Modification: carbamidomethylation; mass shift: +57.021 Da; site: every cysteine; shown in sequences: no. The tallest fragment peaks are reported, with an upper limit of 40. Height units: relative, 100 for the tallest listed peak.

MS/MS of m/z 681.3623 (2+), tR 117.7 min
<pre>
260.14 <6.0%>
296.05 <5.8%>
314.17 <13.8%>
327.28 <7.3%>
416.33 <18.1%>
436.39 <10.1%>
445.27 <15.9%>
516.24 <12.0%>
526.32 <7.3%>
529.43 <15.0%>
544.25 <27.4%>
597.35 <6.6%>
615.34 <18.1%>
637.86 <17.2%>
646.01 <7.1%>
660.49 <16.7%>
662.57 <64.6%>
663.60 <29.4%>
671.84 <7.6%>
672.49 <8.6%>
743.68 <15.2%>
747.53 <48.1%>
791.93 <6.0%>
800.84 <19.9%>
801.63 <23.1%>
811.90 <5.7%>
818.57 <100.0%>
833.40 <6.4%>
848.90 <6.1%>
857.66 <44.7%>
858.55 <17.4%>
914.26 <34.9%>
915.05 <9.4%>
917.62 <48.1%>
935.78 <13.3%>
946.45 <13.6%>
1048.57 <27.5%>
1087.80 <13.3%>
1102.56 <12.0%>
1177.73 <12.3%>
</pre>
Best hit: SPEMVASMLGVLK - almost certain, 99%
Theoretical neutral mass: 1360.7094 Da
Precursor mass error: +0.4 ppm
Explained intensity: 58%
Bonds covered: 10 of 12
From protein: Dimodular nonribosomal peptide synthase (dhbF, P45745)
Taxon: Bacillus subtilis
Observed mass: 1360.710 Da
Ion assignments:
m/z 260.14: y2
m/z 416.33: y4
m/z 529.43: y5
m/z 660.49: y6
m/z 747.53: y7
m/z 818.57: y8
m/z 917.62: y9
m/z 1048.57: y10
m/z 1177.73: y11
m/z 637.86: y12^2
m/z 314.17: b3
m/z 445.27: b4
m/z 544.25: b5
m/z 615.34: b6
m/z 833.40: b8
m/z 946.45: b9
m/z 1102.56: b11
m/z 296.05: b3-H2O
m/z 526.32: b5-H2O
m/z 597.35: b6-H2O
m/z 516.24: a5
m/z 672.49: prec-H2O^2

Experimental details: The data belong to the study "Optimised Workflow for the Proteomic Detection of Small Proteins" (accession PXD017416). Organism of origin: Bacillus subtilis subsp. subtilis str. 168. Sample details: strain: 168 trp+; material: cells; extract: trypsin digest; method: LTQ Orbitrap Elite, CID. The proteins were cleaved with trypsin. The data were collected using CID fragmentation. Fragment tolerance: 0.5 m/z.